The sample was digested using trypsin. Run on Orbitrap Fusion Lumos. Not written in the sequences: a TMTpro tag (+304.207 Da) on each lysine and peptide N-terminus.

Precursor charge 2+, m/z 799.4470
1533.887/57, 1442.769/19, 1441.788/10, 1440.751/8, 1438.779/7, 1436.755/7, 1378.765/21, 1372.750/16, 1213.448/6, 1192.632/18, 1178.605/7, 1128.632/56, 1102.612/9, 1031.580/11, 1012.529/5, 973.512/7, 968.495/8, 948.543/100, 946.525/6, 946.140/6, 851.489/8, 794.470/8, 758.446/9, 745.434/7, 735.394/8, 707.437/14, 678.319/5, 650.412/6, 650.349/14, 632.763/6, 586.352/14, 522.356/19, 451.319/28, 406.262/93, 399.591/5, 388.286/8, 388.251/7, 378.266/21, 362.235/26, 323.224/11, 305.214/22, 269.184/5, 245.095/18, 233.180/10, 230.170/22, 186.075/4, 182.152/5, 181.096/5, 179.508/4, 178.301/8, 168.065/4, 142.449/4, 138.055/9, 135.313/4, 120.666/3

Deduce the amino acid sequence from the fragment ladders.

Precursor at m/z 799.4470 and 2+, hence neutral mass 1596.879 Da.

y fragments, read from the C-terminus, starting with one water and one proton (19.018):
y1 451.319: +432.301 = K(+304.21)
y2 522.356: +71.037 = A
y3 650.412: +128.056 = Q
y4 707.437: +57.025 = G
y5 794.470: +87.033 = S
y6 851.489: +57.019 = G
y7 948.543: +97.054 = P
y9 1192.632: +244.089 = tentatively D + E, or M(+15.99) + P, order unknown
From the final y ion to the full peptide (MH+): 405.25 = T with the terminal +304.21

The b-ion series, read from the N-terminus, with a start of 1.007 (one proton):
b1 406.262: +405.255 = T with the terminal +304.21
b3 650.349: +244.087 = tentatively D + E, or M(+15.99) + P, order unknown

Sequence with mass gaps: T<244.087>PGSGQAK.

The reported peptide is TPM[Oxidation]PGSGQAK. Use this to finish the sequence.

Gap 244.087 -> PM[Oxidation] (244.088)
The whole peptide comes to 1596.879 Da, against 1596.879 measured.

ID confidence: very high
Peaks accounted for: intact tag (305.214); a1 (378.266); b1 (406.262); y1 (451.319); y2 (522.356); b3-CH4SO (586.352); b3 (650.349); y3 (650.412); y4 (707.437); y5 (794.470); y6 (851.489); y7 (948.543); y8-CH4SO (1031.580); y9-CH4SO (1128.632); y9 (1192.632)